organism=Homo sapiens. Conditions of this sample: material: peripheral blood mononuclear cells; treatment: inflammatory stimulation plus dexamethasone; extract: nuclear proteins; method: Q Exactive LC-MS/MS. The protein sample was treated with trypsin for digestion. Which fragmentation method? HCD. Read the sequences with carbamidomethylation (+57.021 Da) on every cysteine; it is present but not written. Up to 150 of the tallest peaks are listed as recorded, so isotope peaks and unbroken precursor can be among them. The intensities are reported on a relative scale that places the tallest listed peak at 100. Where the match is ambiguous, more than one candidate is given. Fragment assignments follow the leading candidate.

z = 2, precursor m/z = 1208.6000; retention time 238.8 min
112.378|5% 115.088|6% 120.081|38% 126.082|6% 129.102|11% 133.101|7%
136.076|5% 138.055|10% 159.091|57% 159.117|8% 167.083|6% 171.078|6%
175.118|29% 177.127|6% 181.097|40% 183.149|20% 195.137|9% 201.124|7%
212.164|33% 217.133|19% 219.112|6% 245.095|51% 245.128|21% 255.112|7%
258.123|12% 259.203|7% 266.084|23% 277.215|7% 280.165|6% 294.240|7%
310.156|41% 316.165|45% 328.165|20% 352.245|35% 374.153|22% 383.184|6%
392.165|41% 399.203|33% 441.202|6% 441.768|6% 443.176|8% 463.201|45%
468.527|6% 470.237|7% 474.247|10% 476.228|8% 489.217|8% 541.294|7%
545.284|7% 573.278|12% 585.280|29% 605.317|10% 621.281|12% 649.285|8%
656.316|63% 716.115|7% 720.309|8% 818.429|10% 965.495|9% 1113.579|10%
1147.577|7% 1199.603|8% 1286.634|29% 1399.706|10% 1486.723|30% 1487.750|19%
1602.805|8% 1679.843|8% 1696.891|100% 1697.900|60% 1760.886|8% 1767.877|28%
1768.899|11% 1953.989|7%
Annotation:
  175.118 y1
  605.317 y5
  818.429 y7
  965.495 y8
  1199.603 y10
  1286.634 y11
  1399.706 y12
  1486.723 y13
  1696.891 y15
  1953.989 y17
  245.095 b2
  392.165 b3
  463.201 b4
  649.285 b5
  720.309 b6
  1679.843 y15-NH3
  181.097 b2-CH4SO
  328.165 b3-CH4SO
  374.153 b3-H2O
  399.203 b4-CH4SO
  585.280 b5-CH4SO
  656.316 b6-CH4SO
  621.281 a5
  316.165 internal PFA
  476.228 internal FAWA
  573.278 internal PFAWA
  120.081 immonium F
  159.091 immonium W
  1697.900 y15 isotope
ID: M[+15.9949]PFAWAPISLSSFFNVSTLER
Confidence in the match: 0.99
Modified residues: oxidation on M1 | Molecular formula: C113H166N26O31S | Share of listed intensity explained: 63% | Cleavages seen: 13 of 20 | Organism: Homo sapiens | Neutral mass: 2415.185 Da